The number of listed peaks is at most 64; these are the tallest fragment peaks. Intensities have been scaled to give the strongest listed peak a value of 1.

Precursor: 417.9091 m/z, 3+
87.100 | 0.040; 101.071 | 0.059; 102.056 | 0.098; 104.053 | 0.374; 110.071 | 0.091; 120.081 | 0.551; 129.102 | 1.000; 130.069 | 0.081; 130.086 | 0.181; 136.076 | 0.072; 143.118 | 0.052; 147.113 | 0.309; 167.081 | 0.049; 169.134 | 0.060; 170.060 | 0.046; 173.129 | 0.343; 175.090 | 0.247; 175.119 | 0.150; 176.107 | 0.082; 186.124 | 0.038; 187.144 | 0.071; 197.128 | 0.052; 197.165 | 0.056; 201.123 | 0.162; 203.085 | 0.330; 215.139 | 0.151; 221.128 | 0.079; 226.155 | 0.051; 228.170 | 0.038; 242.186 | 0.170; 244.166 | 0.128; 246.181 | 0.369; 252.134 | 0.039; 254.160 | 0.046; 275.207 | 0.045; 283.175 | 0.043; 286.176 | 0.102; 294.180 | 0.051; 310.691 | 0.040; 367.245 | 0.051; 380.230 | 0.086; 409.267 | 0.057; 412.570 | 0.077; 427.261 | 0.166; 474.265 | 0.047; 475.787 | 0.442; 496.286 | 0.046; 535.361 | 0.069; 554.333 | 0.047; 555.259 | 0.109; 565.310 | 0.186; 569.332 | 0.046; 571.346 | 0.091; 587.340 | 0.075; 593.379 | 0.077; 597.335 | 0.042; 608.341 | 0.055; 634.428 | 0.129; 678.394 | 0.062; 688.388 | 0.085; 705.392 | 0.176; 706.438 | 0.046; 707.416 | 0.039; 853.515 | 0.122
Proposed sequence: MAVPPGKPLDVK
P(correct): 0.99
Mods: none | Precursor error: -0.2 ppm | Matched intensity: 48% | Protein match: Uncharacterized protein (NEMVEDRAFT_v1g236748, A7RYG0) | Protein positions: 478-489 | Organism: Nematostella vectensis | Order not shown by the fragments: M1-A2, P5-K7, P8-D10
Ions assigned:
| m/z | ion |
|---|---|
| 147.113 | y(1) |
| 246.181 | y(2) |
| 571.346 | y(5) |
| 286.176 | y(5)++ |
| 853.515 | y(8) |
| 427.261 | y(8)++ |
| 475.787 | y(9)++ |
| 203.085 | b(2) |
| 129.102 | y(1)-H2O |
| 130.086 | y(1)-NH3 |
| 228.170 | y(2)-H2O |
| 175.090 | a(2) |
| 252.134 | internal-PPG |
| 283.175 | internal-PGK |
| 294.180 | internal-VPP |
| 380.230 | internal-PPGK |
| 608.341 | internal-PGKPLD |
| 104.053 | M immonium |

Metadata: The sample analysed here came from Nematostella vectensis. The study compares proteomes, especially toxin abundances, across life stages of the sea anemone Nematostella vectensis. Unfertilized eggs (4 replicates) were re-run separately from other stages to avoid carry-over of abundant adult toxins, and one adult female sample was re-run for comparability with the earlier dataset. Proteolysis: trypsin. The mass spectrometer used was Q Exactive, with HCD as the fragmentation method.